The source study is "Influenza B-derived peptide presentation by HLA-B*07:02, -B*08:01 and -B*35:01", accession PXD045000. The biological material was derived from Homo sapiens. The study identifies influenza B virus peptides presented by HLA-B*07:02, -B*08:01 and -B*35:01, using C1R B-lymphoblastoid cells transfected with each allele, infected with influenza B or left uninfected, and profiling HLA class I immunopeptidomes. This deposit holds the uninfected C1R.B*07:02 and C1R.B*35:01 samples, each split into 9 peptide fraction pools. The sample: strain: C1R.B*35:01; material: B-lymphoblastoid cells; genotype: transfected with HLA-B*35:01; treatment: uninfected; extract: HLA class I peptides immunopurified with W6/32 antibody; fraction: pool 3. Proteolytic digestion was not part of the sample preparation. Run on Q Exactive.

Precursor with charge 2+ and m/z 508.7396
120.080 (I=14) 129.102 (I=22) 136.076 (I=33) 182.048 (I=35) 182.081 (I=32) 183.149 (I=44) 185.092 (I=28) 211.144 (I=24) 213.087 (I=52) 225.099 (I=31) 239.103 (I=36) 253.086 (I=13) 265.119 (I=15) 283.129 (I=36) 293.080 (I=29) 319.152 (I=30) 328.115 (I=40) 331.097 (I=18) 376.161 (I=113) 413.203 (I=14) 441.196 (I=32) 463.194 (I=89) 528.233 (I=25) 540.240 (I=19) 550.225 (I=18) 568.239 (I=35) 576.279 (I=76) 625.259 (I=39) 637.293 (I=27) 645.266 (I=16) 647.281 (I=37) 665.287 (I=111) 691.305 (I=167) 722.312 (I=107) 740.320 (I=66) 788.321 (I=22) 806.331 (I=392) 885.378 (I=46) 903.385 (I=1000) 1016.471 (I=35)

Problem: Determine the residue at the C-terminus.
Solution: Tyrosine, written Y.

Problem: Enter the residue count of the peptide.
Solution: It contains 9 residues.

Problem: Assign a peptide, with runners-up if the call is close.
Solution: LPDDISHGY
Assignment confidence: very strong, 99%

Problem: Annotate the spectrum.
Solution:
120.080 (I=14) [n/a] 129.102 (I=22) [n/a] 136.076 (I=33) [imm. Y] 182.048 (I=35) [n/a] 182.081 (I=32) [y1] 183.149 (I=44) [a2] 185.092 (I=28) [PD-CO internal] 211.144 (I=24) [b2] 213.087 (I=52) [PD internal] 225.099 (I=31) [SH internal] 239.103 (I=36) [y2] 253.086 (I=13) [n/a] 265.119 (I=15) [n/a] 283.129 (I=36) [n/a] 293.080 (I=29) [n/a] 319.152 (I=30) [n/a] 328.115 (I=40) [PDD internal] 331.097 (I=18) [n/a] 376.161 (I=113) [y3] 413.203 (I=14) [a4] 441.196 (I=32) [b4] 463.194 (I=89) [y4] 528.233 (I=25) [PDDIS internal] 540.240 (I=19) [n/a] 550.225 (I=18) [n/a] 568.239 (I=35) [n/a] 576.279 (I=76) [y5] 625.259 (I=39) [n/a] 637.293 (I=27) [n/a] 645.266 (I=16) [n/a] 647.281 (I=37) [n/a] 665.287 (I=111) [PDDISH internal] 691.305 (I=167) [y6] 722.312 (I=107) [n/a] 740.320 (I=66) [n/a] 788.321 (I=22) [y7-H2O] 806.331 (I=392) [y7] 885.378 (I=46) [y8-H2O] 903.385 (I=1000) [y8] 1016.471 (I=35) [parent]